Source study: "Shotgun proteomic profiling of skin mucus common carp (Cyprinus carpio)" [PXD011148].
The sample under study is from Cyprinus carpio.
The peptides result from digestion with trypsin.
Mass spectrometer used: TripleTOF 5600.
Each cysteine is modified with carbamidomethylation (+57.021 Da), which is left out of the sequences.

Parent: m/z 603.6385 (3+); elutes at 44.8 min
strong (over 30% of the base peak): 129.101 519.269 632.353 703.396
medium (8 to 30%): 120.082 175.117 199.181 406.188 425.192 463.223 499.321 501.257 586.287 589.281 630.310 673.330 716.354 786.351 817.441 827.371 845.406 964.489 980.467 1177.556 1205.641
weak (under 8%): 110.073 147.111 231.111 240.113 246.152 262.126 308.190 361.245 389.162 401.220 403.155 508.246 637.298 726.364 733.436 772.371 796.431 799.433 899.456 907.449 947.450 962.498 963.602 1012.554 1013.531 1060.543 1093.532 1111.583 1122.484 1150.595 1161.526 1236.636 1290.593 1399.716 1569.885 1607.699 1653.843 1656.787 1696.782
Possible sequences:
* KVGTDESQFNAILCAR	99%
Matched intensity: 53%; Order not fixed by the main ion series: K1-D5, S7-Q8
Explained peaks: 519.269 = y4 | 632.353 = y5 | 703.396 = y6 | 817.441 = y7 | 845.406 = b8 | 964.489 = y8 | 120.082 = imm F | 406.188 = y3 | 630.310 = b6 | 175.117 = y1 | 1177.556 = b11 | 501.257 = b5 | 589.281 = b11^2+ | 637.298 = b12-NH3^2+ | 389.162 = y3-NH3 | 246.152 = y2